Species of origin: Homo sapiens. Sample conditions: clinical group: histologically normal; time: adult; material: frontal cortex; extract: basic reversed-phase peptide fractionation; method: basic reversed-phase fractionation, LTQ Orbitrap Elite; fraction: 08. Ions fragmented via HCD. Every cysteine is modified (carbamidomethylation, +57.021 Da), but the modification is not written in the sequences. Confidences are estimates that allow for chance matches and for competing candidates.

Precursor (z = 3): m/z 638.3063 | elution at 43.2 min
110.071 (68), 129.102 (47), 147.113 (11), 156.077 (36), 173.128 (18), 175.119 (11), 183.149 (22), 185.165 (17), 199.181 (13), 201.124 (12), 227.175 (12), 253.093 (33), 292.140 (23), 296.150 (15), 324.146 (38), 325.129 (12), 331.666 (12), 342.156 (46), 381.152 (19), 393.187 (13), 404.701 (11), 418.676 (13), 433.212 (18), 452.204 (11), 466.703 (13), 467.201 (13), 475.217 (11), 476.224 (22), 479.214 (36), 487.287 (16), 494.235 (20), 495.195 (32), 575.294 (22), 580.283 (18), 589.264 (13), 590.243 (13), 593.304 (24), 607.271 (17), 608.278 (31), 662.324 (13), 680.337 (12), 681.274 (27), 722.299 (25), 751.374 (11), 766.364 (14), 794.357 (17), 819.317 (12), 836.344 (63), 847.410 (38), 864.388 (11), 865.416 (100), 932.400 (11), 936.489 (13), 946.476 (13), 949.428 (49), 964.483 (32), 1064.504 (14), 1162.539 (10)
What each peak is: 156.08 [y_1], 342.16 [y_2], 479.21 [y_3], 607.27 [y_4], 722.30 [y_5], 836.34 [y_6], 418.68 [y_6++], 949.43 [y_7], 475.22 [y_7++], 1162.54 [y_10], 292.14 [b_3], 393.19 [b_4], 494.24 [b_5], 593.30 [b_6], 680.34 [b_7], 751.37 [b_8], 404.70 [b_9++], 865.42 [b_10], 433.21 [b_10++], 964.48 [b_11], 324.15 [y_2-H2O], 589.26 [y_4-H2O], 590.24 [y_4-NH3], 819.32 [y_6-NH3], 932.40 [y_7-NH3], 466.70 [y_7-NH3++], 476.22 [b_5-H2O], 575.29 [b_6-H2O], 662.32 [b_7-H2O], 331.67 [b_7-H2O++], 847.41 [b_10-H2O], 946.48 [b_11-H2O], 936.49 [a_11], 173.13 [int TV-CO], 201.12 [int TV], 381.15 [int DQH], 452.20 [int QHW], 495.20 [int NDQH], 110.07 [Imm-H], 467.20 [y_7-NH3++ 13C]
Top candidate: PGHTTVSAGGVLNDQHWH - 99%
Mods: none
Monoisotopic mass: 1911.8976 Da
Precursor mass error: -0.3 ppm
Backbone bonds with an ion: 15 of 17
Protein match: Contactin-associated protein 1 (CNTNAP1, P78357)
Position in protein: 247-264
Species: Homo sapiens
Neutral mass: 1911.897 Da